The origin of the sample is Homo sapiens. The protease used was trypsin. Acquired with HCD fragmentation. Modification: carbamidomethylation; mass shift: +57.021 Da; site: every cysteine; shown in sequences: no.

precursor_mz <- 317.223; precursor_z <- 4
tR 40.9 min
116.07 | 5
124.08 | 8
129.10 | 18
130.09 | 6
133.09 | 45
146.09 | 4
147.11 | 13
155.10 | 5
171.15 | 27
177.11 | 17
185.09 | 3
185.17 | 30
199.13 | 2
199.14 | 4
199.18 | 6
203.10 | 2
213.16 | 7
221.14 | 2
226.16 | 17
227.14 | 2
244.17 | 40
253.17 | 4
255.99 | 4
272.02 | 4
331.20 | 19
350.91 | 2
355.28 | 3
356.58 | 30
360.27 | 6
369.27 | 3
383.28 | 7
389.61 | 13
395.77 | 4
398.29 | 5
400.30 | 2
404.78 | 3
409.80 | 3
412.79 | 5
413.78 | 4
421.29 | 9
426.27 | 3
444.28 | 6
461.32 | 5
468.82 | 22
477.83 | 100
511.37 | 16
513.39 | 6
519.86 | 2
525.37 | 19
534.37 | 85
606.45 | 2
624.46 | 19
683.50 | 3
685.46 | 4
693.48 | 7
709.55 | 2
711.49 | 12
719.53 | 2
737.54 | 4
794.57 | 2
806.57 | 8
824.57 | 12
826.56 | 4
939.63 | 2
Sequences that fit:
#1 VVLLRLKLSPK | high, 99%
Mods: none
Theoretical neutral mass: 1264.8595 Da
Intensity explained: 69%
Backbone bonds with an ion: 9 of 10
Taxon: Homo sapiens
Measured neutral mass: 1264.863 Da
Residues the ladder does not order: L6-K7
Matched peaks:
116.07 | 5 ?
124.08 | 8 ?
129.10 | 18 y1-H2O
130.09 | 6 y1-NH3
133.09 | 45 ?
146.09 | 4 ?
147.11 | 13 y1
155.10 | 5 ?
171.15 | 27 a2
177.11 | 17 ?
185.09 | 3 SP internal
185.17 | 30 VL-CO internal
199.13 | 2 ?
199.14 | 4 b2
199.18 | 6 ?
203.10 | 2 ?
213.16 | 7 VL internal
221.14 | 2 ?
226.16 | 17 y2-H2O
227.14 | 2 y2-NH3
244.17 | 40 y2
253.17 | 4 ?
255.99 | 4 ?
272.02 | 4 ?
331.20 | 19 y3
350.91 | 2 ?
355.28 | 3 ?
356.58 | 30 y9 3+
360.27 | 6 ?
369.27 | 3 ?
383.28 | 7 LLR internal
389.61 | 13 y10 3+
395.77 | 4 ?
398.29 | 5 RLK internal
400.30 | 2 ?
404.78 | 3 ?
409.80 | 3 ?
412.79 | 5 ?
413.78 | 4 ?
421.29 | 9 y7 2+
426.27 | 3 y4-H2O
444.28 | 6 y4
461.32 | 5 ?
468.82 | 22 y8-H2O 2+
477.83 | 100 y8 2+
511.37 | 16 LRLK internal
513.39 | 6 ?
519.86 | 2 ?
525.37 | 19 y9-H2O 2+
534.37 | 85 y9 2+
606.45 | 2 ?
624.46 | 19 ?
683.50 | 3 ?
685.46 | 4 y6
693.48 | 7 ?
709.55 | 2 ?
711.49 | 12 ?
719.53 | 2 ?
737.54 | 4 ?
794.57 | 2 ?
806.57 | 8 ?
824.57 | 12 ?
826.56 | 4 ?
939.63 | 2 ?